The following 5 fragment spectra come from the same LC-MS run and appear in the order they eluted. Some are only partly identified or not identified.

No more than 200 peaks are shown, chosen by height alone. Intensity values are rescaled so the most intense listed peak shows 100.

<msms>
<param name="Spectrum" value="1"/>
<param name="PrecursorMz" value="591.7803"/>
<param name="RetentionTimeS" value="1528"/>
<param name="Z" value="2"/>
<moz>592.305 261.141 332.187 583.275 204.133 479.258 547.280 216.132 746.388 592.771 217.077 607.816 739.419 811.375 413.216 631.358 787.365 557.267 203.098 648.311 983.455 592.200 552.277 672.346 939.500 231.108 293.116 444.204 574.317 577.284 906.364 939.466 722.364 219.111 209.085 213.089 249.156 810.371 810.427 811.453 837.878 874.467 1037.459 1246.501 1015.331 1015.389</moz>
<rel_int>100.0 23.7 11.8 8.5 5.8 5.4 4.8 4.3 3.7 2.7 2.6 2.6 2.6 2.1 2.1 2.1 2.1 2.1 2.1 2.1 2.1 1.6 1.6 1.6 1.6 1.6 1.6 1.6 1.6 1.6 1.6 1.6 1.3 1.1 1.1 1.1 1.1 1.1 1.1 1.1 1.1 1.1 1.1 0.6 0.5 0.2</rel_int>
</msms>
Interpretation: no confident match

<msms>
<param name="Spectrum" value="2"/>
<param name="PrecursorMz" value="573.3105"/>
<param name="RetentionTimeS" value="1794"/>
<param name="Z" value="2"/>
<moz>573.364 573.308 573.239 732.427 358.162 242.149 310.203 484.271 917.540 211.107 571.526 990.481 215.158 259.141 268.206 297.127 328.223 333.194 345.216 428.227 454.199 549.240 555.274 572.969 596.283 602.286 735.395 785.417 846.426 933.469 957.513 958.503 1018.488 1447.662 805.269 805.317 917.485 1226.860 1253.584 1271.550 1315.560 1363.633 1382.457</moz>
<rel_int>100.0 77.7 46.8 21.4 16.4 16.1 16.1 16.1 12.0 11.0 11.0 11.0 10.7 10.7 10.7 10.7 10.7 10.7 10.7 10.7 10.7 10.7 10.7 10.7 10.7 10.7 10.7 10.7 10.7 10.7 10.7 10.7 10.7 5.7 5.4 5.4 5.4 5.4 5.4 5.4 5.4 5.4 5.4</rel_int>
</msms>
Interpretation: unassigned

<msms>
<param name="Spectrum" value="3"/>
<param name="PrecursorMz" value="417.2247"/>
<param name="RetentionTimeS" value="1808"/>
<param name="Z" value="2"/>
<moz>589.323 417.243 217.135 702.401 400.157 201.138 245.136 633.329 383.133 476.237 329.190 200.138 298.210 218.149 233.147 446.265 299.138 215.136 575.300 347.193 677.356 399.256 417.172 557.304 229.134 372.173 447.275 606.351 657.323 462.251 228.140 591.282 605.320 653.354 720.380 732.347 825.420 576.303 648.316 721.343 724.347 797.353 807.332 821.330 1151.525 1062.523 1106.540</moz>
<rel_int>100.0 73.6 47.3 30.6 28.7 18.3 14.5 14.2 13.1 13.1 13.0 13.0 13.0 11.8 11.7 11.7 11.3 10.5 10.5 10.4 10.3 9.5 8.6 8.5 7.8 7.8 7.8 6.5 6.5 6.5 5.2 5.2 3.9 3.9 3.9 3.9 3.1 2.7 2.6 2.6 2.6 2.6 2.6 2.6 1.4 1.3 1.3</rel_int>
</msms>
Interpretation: MIIEEAK - high
Marked peaks: 218.149 -> y_2, 347.193 -> y_3, 476.237 -> y_4, 589.323 -> y_5, 702.401 -> y_6, 245.136 -> b_2, 200.138 -> y_2-H2O, 217.135 -> a_2

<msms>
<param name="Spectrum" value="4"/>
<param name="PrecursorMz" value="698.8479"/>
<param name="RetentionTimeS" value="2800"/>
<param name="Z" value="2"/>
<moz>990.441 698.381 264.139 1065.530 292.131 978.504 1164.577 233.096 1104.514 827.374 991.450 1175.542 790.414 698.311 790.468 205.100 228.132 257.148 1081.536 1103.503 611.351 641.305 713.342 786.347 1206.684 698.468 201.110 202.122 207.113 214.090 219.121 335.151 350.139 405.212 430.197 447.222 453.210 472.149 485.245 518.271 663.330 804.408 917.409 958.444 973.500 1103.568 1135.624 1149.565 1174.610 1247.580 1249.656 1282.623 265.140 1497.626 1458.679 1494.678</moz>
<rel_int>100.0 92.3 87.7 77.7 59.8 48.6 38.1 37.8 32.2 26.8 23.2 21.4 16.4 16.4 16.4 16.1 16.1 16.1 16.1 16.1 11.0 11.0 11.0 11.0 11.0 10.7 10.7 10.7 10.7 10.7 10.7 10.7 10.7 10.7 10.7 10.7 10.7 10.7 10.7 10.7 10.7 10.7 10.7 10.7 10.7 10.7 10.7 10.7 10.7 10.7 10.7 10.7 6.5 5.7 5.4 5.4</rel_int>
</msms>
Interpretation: unassigned

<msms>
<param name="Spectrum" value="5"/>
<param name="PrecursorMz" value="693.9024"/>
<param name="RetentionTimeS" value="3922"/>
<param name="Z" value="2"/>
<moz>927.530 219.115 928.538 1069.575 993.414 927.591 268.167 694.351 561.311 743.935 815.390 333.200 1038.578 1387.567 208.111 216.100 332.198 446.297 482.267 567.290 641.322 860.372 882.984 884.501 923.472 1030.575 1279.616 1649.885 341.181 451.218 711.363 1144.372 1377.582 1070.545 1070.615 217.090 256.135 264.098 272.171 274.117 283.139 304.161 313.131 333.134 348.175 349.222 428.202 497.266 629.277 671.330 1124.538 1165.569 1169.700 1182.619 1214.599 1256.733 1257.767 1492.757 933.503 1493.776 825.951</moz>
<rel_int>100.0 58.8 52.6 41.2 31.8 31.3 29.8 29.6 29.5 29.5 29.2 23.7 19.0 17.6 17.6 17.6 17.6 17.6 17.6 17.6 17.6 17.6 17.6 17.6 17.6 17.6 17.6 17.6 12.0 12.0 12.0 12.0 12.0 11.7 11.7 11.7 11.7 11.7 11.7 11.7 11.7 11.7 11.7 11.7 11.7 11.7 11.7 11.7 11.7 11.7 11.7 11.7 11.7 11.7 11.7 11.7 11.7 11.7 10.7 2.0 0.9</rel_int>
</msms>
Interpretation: no confident match

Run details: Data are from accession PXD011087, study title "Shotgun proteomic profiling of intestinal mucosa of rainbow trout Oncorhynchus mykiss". This one is from Oncorhynchus mykiss. Rainbow trout were bath-exposed to Yersinia ruckeri biotype 1 (CSF007-82) or biotype 2 (A7959-11), or mock-exposed to sterile broth, and the posterior intestinal mucosa was sampled to profile proteome changes. Pools of three fish form three biological replicates per group; these runs are the information-dependent acquisition runs at 3 days post exposure. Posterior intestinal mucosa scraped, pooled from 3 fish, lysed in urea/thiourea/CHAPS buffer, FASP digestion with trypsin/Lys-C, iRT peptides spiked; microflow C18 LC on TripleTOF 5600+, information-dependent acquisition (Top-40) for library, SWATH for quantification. The sample: material: posterior intestinal mucosa; treatment: Yersinia ruckeri biotype 1 (CSF007-82) bath exposure; time: 3 days post exposure; extract: FASP tryptic digest. Proteolysis was carried out with trypsin. Recorded on TripleTOF 5600.